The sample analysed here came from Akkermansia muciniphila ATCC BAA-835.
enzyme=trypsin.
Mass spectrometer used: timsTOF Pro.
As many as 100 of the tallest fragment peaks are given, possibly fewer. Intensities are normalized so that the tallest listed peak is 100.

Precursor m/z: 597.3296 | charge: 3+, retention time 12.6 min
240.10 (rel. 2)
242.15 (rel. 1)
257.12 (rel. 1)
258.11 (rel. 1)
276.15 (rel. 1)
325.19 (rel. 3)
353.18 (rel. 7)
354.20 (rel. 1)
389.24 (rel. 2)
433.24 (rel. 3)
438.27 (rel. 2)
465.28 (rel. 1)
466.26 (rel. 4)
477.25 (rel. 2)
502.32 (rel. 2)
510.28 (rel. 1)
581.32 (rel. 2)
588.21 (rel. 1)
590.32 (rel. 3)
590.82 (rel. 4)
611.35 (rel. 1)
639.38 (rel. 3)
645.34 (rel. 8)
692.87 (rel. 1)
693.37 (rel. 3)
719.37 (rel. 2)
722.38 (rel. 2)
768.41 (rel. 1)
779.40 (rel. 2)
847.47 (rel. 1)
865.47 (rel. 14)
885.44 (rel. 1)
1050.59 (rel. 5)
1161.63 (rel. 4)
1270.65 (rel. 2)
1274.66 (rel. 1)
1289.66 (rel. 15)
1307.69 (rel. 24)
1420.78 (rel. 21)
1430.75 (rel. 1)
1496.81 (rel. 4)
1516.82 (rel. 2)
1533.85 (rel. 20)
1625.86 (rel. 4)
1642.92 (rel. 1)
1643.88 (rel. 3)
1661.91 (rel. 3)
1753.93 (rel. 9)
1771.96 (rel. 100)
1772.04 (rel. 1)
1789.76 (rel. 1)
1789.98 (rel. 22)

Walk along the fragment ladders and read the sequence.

The precursor, m/z 597.3296 with charge state 3+, has neutral mass 1788.967 Da.

Start at 19.018 (water plus a proton) and follow the y series from the C-terminus:
y2 276.15: +257.13 = perhaps A + W, or E + K, or R + T (order unknown)
y3 389.24: +113.09 = L/I
y4 502.32: +113.08 = L/I
y5 639.38: +137.06 = H
y7 865.47: +226.09 = perhaps E + P (order unknown)
y9 1050.59: +185.12 = perhaps G + K (order unknown)
y11 1307.69: +257.10 = perhaps A + W, or C(+57.02) + P, or E + Q (order unknown)
y12 1420.78: +113.09 = L/I
y13 1533.85: +113.07 = L/I
y14 1661.91: +128.06 = Q
Delta mass, final y ion to intact peptide (MH+): 128.06 = Q

Start at 1.007 (a proton) and follow the b series from the N-terminus:
b2 257.12: +256.11 = possibly Q + Q
b(n) 611.35: +354.23 = a gap that this step does not resolve
b(n) 1643.88: +1032.53 = a gap that this step does not resolve
How far from the last b ion to MH+ minus water? 128.08 = K

Joining the ladders at b 611.35 and y 1307.69: 128.06 = Q
Joining the ladders at b 611.35 and y 1050.59: 129.04 = E
Joining the ladders at b 1643.88 and y 276.15: 129.05 = E

Partial sequence: QQLLQE<gap 185.12><gap 226.09>HLLEK. Mass does not tell L from I, so L stands for either.

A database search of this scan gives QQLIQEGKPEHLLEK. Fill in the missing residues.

185.12 = GK (calculated 185.116)
226.09 = PE (calculated 226.095)
Total: 1788.973 Da calculated, 1788.967 Da from the precursor.

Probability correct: 99%
Fragment annotation:
* 1307.69 = y11
* 1789.98 = p
* 1420.78 = y12
* 1533.85 = y13
* 865.47 = y7
* 353.18 = b3-NH3
* 1050.59 = y9
* 1625.86 = b14-H2O
* 1496.81 = b13-H2O
* 590.82 = y10++ isotope
* 1161.63 = y10-H2O
* 466.26 = b4-NH3
* 590.32 = y10++
* 1643.88 = b14
* 1661.91 = y14
* 639.38 = y5
* 433.24 = y7++
* 1270.65 = b11-H2O
* 581.32 = y10-H2O++
* 719.37 = internal PEHLLE
* 502.32 = y4
* 477.25 = internal PEHL
* 240.10 = b2-NH3
* 779.40 = b7-H2O
* 722.38 = b6-H2O
* 389.24 = y3
* 257.12 = b2
* 276.15 = y2
* 258.11 = internal QE
* 847.47 = y7-H2O
* 611.35 = b5
* 692.87 = b12-NH3++
* 465.28 = b4-H2O